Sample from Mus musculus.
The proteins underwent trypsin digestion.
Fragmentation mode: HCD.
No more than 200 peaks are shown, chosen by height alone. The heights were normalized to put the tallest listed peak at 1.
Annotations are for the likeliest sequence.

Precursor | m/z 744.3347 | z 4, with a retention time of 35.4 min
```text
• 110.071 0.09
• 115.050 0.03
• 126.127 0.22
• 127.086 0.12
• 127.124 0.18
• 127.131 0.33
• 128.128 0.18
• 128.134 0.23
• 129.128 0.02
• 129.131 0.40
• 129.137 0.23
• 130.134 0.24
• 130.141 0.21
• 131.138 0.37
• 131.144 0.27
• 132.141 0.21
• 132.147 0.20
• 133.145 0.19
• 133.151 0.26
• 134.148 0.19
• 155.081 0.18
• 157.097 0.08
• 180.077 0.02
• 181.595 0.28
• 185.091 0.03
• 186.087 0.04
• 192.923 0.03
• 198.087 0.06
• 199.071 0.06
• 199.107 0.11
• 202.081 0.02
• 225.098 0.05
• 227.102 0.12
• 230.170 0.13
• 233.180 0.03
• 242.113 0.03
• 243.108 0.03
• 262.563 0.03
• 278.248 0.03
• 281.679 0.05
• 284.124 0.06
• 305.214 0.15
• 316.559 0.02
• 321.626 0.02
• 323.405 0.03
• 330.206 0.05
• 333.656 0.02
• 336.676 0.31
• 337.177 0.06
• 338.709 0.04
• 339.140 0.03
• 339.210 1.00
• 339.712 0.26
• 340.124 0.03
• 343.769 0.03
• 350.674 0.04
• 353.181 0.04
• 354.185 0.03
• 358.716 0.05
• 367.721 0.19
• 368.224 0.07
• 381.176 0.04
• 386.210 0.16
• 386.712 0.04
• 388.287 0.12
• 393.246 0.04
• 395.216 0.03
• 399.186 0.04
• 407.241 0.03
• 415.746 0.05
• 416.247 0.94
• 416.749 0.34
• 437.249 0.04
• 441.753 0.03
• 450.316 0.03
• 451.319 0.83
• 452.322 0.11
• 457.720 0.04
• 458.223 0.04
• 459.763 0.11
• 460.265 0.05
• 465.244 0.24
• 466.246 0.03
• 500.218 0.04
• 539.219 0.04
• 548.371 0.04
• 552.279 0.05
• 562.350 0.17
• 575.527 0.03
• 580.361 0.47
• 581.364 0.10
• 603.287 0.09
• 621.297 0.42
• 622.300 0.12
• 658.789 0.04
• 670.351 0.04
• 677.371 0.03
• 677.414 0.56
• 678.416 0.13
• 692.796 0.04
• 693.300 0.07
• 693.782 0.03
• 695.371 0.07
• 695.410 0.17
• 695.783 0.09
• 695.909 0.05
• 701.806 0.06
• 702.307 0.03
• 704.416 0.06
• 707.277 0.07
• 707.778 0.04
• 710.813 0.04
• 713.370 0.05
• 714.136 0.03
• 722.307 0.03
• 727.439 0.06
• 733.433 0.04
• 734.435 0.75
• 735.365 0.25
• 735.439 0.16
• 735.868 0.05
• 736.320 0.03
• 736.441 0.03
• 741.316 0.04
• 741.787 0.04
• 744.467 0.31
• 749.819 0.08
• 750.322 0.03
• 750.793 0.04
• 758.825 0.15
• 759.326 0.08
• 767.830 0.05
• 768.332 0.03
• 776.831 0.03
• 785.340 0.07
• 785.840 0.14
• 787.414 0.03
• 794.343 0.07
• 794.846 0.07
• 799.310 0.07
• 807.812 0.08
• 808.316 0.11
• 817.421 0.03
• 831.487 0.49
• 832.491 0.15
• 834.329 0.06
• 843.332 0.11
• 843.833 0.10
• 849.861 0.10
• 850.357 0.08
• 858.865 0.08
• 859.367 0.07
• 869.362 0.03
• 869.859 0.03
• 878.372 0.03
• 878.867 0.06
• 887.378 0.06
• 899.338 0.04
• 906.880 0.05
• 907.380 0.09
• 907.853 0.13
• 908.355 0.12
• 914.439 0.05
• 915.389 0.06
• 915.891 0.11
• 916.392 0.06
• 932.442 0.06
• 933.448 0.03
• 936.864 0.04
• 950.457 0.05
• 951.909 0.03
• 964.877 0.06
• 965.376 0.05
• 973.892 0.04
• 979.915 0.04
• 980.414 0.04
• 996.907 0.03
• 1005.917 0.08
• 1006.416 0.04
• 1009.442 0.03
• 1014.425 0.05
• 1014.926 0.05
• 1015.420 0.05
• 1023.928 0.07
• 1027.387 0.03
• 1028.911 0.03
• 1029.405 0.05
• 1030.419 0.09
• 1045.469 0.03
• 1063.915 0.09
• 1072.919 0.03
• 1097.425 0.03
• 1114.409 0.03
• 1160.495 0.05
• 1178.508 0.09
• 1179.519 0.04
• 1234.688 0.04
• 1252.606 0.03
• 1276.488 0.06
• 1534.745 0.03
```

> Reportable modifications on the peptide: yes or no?
Yes, report a TMTpro tag on the N-terminus, carbamidomethylation on C1, phosphorylation on S3 and a TMTpro tag on K22.

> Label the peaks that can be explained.
* 451.319 = y1
* 580.361 = y2
* 677.414 = y3
* 339.210 = y3++
* 734.435 = y4
* 367.721 = y4++
* 831.487 = y5
* 416.247 = y5++
* 459.763 = y6++
* 465.244 = b1
* 552.279 = b2
* 915.389 = b5
* 1030.419 = b6
* 1276.488 = b8
* 707.277 = b9++
* 750.793 = b10++
* 807.812 = b11++
* 843.332 = b12++
* 907.853 = b13++
* 964.877 = b15++
* 1028.911 = b16++
* 562.350 = y2-H2O
* 281.679 = y2-H2O++
* 330.206 = y3-H2O++
* 358.716 = y4-H2O++
* 407.241 = y5-H2O++
* 621.297 = b3-H3PO4
* 817.421 = b5-H3PO4
* 932.442 = b6-H3PO4
* 1178.508 = b8-H3PO4
* 701.806 = b10-H3PO4++
* 741.787 = b10-H2O++
* 758.825 = b11-H3PO4++
* 794.343 = b12-H3PO4++
* 834.329 = b12-H2O++
* 858.865 = b13-H3PO4++
* 899.338 = b13-NH3++
* 887.378 = b14-H3PO4++
* 915.891 = b15-H3PO4++
* 979.915 = b16-H3PO4++
* 1063.915 = b17-NH3++
* 437.249 = a1
* 115.050 = int(GG)
* 127.086 = int(PG-CO)
* 155.081 = int(PG)
* 157.097 = int(SP-CO)
* 185.091 = int(SP)
* 186.087 = int(NA)
* 199.107 = int(PE-CO)
* 202.081 = int(SN)
* 225.098 = int(HS)
* 227.102 = int(PE)
* 242.113 = int(SPG)
* 243.108 = int(GGQ)
* 284.124 = int(GPE)
* 339.140 = int(HSN)
* 340.124 = int(DHS)
* 381.176 = int(PGPE)
* 110.071 = Imm-H
* 305.214 = whole tag
* 126.127 = reporter
* 127.124 = reporter
* 127.131 = reporter
* 128.128 = reporter
* 128.134 = reporter
* 129.128 = reporter
* 129.131 = reporter
* 129.137 = reporter
* 130.134 = reporter
* 130.141 = reporter
* 131.138 = reporter
* 131.144 = reporter
* 132.141 = reporter
* 132.147 = reporter
* 133.145 = reporter
* 133.151 = reporter
* 134.148 = reporter
* 339.712 = y3++ 13C
* 368.224 = y4++ 13C
* 416.749 = y5++ 13C
* 452.322 = y1 13C
* 460.265 = y6++ 13C
* 466.246 = b1 13C
* 581.364 = y2 13C
* 622.300 = b3-H3PO4 13C
* 678.416 = y3 13C
* 702.307 = b10-H3PO4++ 13C
* 707.778 = b9++ 13C
* 735.439 = y4 13C
* 736.441 = y4 13C2
* 759.326 = b11-H3PO4++ 13C
* 794.846 = b12-H3PO4++ 13C
* 808.316 = b11++ 13C
* 832.491 = y5 13C
* 843.833 = b12++ 13C
* 859.367 = b13-H3PO4++ 13C
* 908.355 = b13++ 13C
* 916.392 = b15-H3PO4++ 13C
* 933.448 = b6-H3PO4 13C
* 965.376 = b15++ 13C
* 980.414 = b16-H3PO4++ 13C
* 1029.405 = b16++ 13C
* 1179.519 = b8-H3PO4 13C

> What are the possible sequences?
(+304.21)-C(+57.02)SS(+79.97)PVDMDHSNAEGGQSPGPEK(+304.21) (98%)

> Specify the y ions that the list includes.
y1, y2, y3, y4, y5 and y6.

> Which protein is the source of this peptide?
Serine/threonine-protein phosphatase 6 regulatory subunit 2 (Ppp6r2, Q8R3Q2), residues 744 to 765.